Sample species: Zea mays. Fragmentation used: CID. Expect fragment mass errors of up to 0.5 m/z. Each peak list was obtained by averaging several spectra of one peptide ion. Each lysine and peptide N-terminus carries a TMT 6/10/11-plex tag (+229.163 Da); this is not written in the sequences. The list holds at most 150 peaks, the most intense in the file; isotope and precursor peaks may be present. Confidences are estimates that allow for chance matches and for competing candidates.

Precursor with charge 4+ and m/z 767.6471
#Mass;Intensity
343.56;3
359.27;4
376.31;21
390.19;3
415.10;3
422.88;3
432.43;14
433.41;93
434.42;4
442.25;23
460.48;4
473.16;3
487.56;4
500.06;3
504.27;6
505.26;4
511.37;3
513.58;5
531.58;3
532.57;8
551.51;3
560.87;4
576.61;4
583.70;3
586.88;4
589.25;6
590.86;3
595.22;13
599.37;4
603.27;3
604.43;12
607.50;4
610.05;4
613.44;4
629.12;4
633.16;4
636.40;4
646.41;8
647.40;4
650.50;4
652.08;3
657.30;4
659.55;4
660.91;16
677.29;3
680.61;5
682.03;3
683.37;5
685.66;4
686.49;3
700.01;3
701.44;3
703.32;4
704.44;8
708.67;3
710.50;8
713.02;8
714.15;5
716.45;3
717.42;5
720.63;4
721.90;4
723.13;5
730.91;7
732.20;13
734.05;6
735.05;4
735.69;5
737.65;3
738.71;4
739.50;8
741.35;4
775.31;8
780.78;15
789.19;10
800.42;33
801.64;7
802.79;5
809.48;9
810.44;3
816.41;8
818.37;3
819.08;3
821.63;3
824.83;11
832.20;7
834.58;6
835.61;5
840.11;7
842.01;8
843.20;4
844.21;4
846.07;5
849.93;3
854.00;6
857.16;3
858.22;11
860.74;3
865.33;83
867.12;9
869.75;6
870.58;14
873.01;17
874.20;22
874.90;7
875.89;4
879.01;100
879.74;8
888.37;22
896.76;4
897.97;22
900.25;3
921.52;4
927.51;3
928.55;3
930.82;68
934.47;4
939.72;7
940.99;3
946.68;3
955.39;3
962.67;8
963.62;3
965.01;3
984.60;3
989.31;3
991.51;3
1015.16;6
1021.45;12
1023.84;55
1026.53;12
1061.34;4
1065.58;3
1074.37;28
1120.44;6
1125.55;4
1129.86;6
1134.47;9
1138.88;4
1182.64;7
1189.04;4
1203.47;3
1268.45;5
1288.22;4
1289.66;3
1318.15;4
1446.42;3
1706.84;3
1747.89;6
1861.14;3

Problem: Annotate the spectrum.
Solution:
m/z 376.31: y1
m/z 433.41: y2
m/z 704.44: y5
m/z 1021.45: y8
m/z 604.43: y9^2+
m/z 660.91: y10^2+
m/z 818.37: y13^2+
m/z 1134.47: y18^2+
m/z 442.25: b2
m/z 800.42: b5
m/z 1026.53: b7
m/z 824.83: b12^2+
m/z 1747.89: b13
m/z 874.20: b13^2+
m/z 930.82: b14^2+
m/z 1023.84: b15^2+
m/z 1074.37: b16^2+
m/z 809.48: y13-18^2+
m/z 867.12: y14-18^2+
m/z 865.33: b13-18^2+
m/z 595.22: b8^2+ or y9-18^2+
m/z 434.42: y2 M+1

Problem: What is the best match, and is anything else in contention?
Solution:
1. LVPFNPEYQDESVLWTESGDVGK: 99%

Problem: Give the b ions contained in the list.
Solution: b2, b5, b7, b12, b13, b14, b15 and b16.